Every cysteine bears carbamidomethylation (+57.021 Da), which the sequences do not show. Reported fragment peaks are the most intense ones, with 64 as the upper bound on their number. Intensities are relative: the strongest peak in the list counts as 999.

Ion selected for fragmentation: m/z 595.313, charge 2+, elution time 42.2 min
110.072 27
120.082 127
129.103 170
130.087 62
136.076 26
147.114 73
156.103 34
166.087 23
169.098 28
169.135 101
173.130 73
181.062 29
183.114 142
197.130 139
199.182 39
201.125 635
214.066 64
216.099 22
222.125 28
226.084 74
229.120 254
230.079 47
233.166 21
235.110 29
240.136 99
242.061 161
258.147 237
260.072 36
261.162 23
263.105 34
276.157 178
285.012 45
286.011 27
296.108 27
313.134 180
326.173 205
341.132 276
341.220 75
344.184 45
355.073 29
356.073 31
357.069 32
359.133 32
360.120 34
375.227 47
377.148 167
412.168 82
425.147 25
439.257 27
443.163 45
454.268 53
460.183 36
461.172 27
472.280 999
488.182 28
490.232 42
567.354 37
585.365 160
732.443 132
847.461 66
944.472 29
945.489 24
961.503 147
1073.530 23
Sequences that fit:
- VENDFLPVEK [0.99]
Elemental formula: C54H84N12O18
Theoretical neutral mass: 1188.6027 Da
Matched intensity: 66%
Bonds covered: 7 of 9
Source protein: SH3 domain-containing kinase-binding protein 1 (SH3KBP1, Q96B97)
Protein positions: 233-242
Protein's organism: Homo sapiens
Residues the ladder does not order: V1-E2, D4-F5
Marked peaks:
m/z 120.082: imm. F
m/z 129.103: y1-H2O
m/z 130.087: y1-NH3
m/z 147.114: y1
m/z 169.135: int PV-CO
m/z 197.130: int PV
m/z 201.125: a2
m/z 229.120: b2
m/z 230.079: int ND
m/z 233.166: int FL-CO
m/z 235.110: int DF-CO
m/z 258.147: y2-H2O
m/z 261.162: int FL
m/z 263.105: int DF
m/z 276.157: y2
m/z 326.173: int PVE
m/z 375.227: y3
m/z 377.148: int NDF
m/z 439.257: int LPVE
m/z 454.268: y4-H2O
m/z 472.280: y4
m/z 490.232: int NDFL
m/z 567.354: y5-H2O
m/z 585.365: y5
m/z 847.461: y7
m/z 944.472: y8-NH3
m/z 961.503: y8
m/z 1073.530: y9-NH3

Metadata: The sample was obtained from Homo sapiens. Frag. method: HCD.